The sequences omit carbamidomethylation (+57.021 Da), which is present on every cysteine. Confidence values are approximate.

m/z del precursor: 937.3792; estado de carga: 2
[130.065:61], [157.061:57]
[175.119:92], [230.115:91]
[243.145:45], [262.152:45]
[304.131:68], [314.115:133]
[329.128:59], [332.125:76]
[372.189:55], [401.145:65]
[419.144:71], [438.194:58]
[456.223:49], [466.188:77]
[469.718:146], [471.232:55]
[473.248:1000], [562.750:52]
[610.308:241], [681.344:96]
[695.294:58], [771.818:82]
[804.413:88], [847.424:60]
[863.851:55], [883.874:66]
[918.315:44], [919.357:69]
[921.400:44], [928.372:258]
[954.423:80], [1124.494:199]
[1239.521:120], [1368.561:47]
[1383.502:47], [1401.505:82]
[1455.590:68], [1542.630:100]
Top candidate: EW[Oxidation]SSEDGEPCAHPNSR
Estimated confidence: 0.75
Could also be: something unlisted (0.25)
Measured neutral mass: 1872.744 Da
Fragment ions:
y1	175.119
y2	262.152
y4	473.248
y5	610.308
y6	681.344
y8++	469.718
y10	1124.494
y10++	562.750
y11	1239.521
y12	1368.561
y13	1455.590
y14	1542.630
y14++	771.818
b2	332.125
b12	1401.505
y4-NH3	456.223
y8-NH3	921.400
y15-H2O++	863.851
b2-H2O	314.115
b3-H2O	401.145
b8-H2O	918.315
b12-H2O	1383.502
a2	304.131
precursor-H2O++	928.372
PCA internal	329.128
SSED internal	419.144
PCAH internal	466.188

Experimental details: The sample was sourced from Homo sapiens. Enzyme: trypsin. Spectra were acquired by HCD fragmentation; the instrument was Q Exactive.